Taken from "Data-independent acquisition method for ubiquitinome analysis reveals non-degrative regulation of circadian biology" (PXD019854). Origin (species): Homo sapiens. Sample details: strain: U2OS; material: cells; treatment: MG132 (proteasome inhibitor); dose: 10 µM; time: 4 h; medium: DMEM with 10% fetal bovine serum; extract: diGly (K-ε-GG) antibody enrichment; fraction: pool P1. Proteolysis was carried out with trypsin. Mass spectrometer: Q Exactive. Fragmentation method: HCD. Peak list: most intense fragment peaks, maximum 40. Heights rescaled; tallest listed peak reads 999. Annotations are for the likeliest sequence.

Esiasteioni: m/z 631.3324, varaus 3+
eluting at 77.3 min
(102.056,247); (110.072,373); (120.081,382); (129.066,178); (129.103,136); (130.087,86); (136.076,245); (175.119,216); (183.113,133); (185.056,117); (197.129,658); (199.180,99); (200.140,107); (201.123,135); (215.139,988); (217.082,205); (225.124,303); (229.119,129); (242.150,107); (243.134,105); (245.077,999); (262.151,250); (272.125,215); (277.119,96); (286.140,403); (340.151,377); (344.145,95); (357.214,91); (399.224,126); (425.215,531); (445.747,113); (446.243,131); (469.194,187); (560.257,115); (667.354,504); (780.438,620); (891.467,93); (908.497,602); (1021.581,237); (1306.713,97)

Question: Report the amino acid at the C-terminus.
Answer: Residue: arginine (R).

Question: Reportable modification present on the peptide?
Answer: Yes - a diglycine remnant of ubiquitin on K12.

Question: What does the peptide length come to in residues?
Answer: Number of residues: 15.

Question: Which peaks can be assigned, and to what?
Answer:
175.119 y1 +R
262.151 y2 +S
425.215 y3 +Y
667.354 y4 +K[GG]
780.438 y5 +L
908.497 y6 +Q
1021.581 y7 +L
1306.713 y10 +GDL
243.134 b2 +EI
891.467 y6-17
445.747 y6-18^2+
446.243 y6-17^2+
225.124 b2-18
340.151 b3-18
469.194 b4-18
102.056 a1
215.139 a2
201.123 int ID-28
217.082 int DE-28
229.119 int ID
242.150 int LQ
245.077 int DE
272.125 int VGD
286.140 int EVG
344.145 int DEV
399.224 int GDLL
136.076 immonium Y

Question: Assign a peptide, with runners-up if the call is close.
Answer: {"EIDEVGDLLQLK[GG]YSR": "very high, 99%"}

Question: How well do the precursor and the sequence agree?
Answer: Referenced to the computed m/z of 631.3302, the error is +3.5 ppm.

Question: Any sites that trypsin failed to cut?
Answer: Zero.